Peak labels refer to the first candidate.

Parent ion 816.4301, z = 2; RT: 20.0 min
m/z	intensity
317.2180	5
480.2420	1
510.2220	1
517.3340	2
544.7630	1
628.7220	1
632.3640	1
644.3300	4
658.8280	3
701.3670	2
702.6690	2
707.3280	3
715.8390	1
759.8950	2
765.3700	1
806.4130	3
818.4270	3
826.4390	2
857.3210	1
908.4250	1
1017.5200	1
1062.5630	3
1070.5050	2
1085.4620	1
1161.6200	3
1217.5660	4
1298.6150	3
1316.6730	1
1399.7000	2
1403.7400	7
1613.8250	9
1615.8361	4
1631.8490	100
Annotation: 317.22 -> y3; 517.33 -> y5; 632.36 -> y6; 826.44 -> y8; 1062.56 -> y10; 1161.62 -> y11; 1403.74 -> y13; 759.90 -> y14²⁺; 806.41 -> b7; 1298.62 -> b12-NH3; 1631.85 -> p
Possible identities:
1. LDNQVHVGHDTVIGK 0.99
Calculated mass: 1630.8427 Da
Precursor mass error: +1.8 ppm
Matched intensity: 72%
Cleavages seen: 8 of 14
Measured neutral mass: 1630.846 Da
Stretches of unproven order: N3-Q4, H6-V7, G8-H9, T11-V12, I13-K15

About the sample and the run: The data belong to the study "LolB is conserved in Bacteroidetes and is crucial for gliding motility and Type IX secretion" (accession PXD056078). This sample is of Flavobacterium johnsoniae origin. Enzyme used for proteolysis: trypsin. Spectrometer: timsTOF Pro.